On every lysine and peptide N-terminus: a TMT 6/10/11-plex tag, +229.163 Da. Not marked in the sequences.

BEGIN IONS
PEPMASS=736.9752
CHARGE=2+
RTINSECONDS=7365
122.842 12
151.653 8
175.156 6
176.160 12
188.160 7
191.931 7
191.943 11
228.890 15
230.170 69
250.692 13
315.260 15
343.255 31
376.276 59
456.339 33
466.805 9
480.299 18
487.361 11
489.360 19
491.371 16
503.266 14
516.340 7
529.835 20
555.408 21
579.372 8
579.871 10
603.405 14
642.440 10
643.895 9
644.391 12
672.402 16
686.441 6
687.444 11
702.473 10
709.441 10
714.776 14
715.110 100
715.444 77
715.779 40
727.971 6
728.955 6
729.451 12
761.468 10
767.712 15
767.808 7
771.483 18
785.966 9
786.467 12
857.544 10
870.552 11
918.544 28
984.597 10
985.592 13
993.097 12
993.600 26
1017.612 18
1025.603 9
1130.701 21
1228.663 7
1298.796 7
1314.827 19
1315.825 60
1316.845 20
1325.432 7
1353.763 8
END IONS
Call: LLVSEVNLK, high, 99%
Molecular formula: C62[13C]8H123N13[15N]2O18
Precursor error: -1.4 ppm
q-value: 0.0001
Species: Lacticaseibacillus rhamnosus
Ions assigned: {"cleaved tag": 230.170, "y1+": 376.276, "b2+": 456.339, "b1+": 343.255, "y6+": 918.544, "y8+": 1130.701, "b3+": 555.408, "y2+": 489.360, "b5+": 771.483, "y7+": 1017.612, "a1+": 315.260, "y3+": 603.405, "b6+": 870.552, "b7+": 984.597, "b4+": 642.440, "y4+": 702.473, "prec-H2O++": 727.971}

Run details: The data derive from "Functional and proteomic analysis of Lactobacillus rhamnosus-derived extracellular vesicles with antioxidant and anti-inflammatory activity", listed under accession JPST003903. In terms of species, the sample is from Lacticaseibacillus rhamnosus. Experimental condition: strain: BS-Pro-8 (KCTC 15876BP); material: bacterial vesicles (extracellular vesicles and cell-derived vesicles, pooled); method: TMT 6-plex, nano-LC C18, Orbitrap Exploris 480; tmt channels: extracellular vesicles and cell-derived vesicles. The digest was prepared with trypsin. Fragmentation by HCD.